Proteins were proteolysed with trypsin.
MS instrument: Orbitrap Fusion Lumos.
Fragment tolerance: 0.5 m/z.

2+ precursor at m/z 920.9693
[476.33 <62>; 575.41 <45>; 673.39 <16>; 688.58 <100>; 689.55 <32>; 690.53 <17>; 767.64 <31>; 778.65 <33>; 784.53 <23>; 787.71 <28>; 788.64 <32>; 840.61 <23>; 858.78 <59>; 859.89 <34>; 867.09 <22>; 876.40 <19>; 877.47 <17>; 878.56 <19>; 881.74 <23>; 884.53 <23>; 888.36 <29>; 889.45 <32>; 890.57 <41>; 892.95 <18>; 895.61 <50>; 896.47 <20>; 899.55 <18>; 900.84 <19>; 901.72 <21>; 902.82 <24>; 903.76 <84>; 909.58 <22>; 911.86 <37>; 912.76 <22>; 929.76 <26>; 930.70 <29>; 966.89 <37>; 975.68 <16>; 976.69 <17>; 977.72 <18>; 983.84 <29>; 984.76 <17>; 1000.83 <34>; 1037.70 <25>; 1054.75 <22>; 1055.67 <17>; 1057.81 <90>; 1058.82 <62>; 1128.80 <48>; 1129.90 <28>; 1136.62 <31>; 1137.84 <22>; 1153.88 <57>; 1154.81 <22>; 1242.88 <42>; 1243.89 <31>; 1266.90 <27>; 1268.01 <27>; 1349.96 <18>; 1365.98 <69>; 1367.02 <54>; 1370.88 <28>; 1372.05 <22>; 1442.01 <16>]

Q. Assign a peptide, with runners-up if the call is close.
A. {"VWNAQNAGAAAVLVADDR": "99%"}

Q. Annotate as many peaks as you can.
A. 476.33 y4 | 575.41 y5 +V | 688.58 y6 +L | 787.71 y7 +V | 858.78 y8 +A | 929.76 y9 +A | 1000.83 y10 +A | 1057.81 y11 +G | 1128.80 y12 +A | 1242.88 y13 +N | 1370.88 y14 +Q | 1442.01 y15 +A | 778.65 y16^2 +N | 784.53 b7 | 1054.75 b11 | 1153.88 b12 +V | 1266.90 b13 +L | 1365.98 b14 +V | 840.61 y8-H2O | 767.64 b7-NH3 | 1037.70 b11-NH3 | 983.84 b10 or y10-NH3 | 911.86 p-H2O^2 | 689.55 y6 13C | 859.89 y8 13C | 1055.67 b11 13C | 1058.82 y11 13C | 1129.90 y12 13C | 1154.81 b12 13C | 1243.89 y13 13C | 1268.01 b13 13C | 1367.02 b14 13C | 1372.05 y14 13C

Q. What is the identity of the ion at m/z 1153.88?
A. m/z 1153.88 is assigned as b12, that is, the first 12 residues (VWNAQNAGAAAV), charge 1+.

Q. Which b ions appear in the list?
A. b7, b11, b12, b13 and b14.

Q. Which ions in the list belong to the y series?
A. y4, y5, y6, y7, y8, y9, y10, y11, y12, y13, y14, y15 and y16.

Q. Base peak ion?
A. The peak at m/z 688.58 belongs to y6, i.e. the last 6 residues (LVADDR), charge 1+.